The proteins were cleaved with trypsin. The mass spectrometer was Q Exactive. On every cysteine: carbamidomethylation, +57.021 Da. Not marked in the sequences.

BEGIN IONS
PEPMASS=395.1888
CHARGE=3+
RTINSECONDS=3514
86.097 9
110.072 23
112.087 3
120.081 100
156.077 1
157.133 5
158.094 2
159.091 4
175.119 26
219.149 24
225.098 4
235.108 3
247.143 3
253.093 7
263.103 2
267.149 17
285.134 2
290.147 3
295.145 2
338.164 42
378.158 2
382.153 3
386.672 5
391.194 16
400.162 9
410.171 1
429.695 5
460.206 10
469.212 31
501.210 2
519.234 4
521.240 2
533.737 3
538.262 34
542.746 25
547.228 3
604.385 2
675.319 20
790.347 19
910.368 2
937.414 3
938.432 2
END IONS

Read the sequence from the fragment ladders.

Precursor (3+) at m/z 395.1888: neutral mass 1182.545 Da.

y ions in order from the C-terminus, measured from water plus a proton (19.018):
y1 175.119: +156.101 = R
y2 290.147: +115.028 = D
y3 391.194: +101.047 = T
y4 538.262: +147.068 = F
y5 675.319: +137.057 = H
y6 790.347: +115.028 = D
y7 937.414: +147.067 = F
The last y ion falls 246.14 short of MH+, which corresponds to a gap that may be F + V (this step gives no order)

Putting the steps together: <gap 246.14>FDHFTDR. This is not a full sequence.

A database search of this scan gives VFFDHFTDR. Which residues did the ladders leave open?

- VF: calculated 246.137, observed 246.14
The whole peptide comes to 1182.546 Da, against 1182.545 measured.

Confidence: almost certain
Peak identities: 175.119 y1 | 290.147 y2 | 391.194 y3 | 538.262 y4 | 675.319 y5 | 338.164 y5^2 | 790.347 y6 | 937.414 y7 | 469.212 y7^2 | 542.746 y8^2 | 247.143 b2 | 158.094 y1-NH3 | 521.240 y4-NH3 | 386.672 y6-H2O^2 | 460.206 y7-H2O^2 | 533.737 y8-H2O^2 | 219.149 a2 | 225.098 DH-CO internal | 235.108 FD-CO internal | 253.093 DH internal | 263.103 FD internal | 267.149 FF-CO internal | 285.134 HF internal | 295.145 FF internal | 400.162 FDH internal | 410.171 FFD internal | 501.210 DHFT internal | 547.228 FFDH internal | 110.072 immonium H | 112.087 immonium R-NH3 | 120.081 immonium F